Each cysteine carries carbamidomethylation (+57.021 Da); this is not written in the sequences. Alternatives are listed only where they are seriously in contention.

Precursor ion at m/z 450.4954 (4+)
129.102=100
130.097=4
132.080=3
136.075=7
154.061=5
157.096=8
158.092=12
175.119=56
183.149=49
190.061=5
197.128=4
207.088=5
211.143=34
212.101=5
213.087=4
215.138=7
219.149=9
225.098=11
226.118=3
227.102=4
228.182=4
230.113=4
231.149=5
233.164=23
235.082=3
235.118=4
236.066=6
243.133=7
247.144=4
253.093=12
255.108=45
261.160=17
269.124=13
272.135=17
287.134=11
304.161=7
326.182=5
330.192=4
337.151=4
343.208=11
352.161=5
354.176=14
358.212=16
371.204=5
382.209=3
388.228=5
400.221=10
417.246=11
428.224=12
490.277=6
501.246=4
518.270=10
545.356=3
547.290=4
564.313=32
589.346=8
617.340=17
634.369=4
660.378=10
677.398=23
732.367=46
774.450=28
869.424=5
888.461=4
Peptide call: GVDRVFVDHPLFLER
Estimated probability: 99%
Precursor mass error: -0.1 ppm
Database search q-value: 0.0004
Measured neutral mass: 1797.952 Da
Fragment annotation:
175.12	y1
304.16	y2
417.25	y3
564.31	y4
677.40	y5
774.45	y6
157.10	b2
428.22	b4
888.46	b8
158.09	y1-NH3
287.13	y2-NH3
400.22	y3-NH3
547.29	y4-NH3
129.10	a2
183.15	internal-PL-CO
211.14	internal-PL
215.14	internal-LE-CO
219.15	internal-VF-CO
225.10	internal-DH-CO
233.16	internal-LF-CO
235.12	internal-HP
243.13	internal-LE
247.14	internal-VF
253.09	internal-DH
261.16	internal-LF
272.14	internal-DR
352.16	internal-VDH
358.21	internal-PLF
371.20	internal-VDR
518.27	internal-DRVF

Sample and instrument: The sample was digested using trypsin. Fragmentation type: HCD.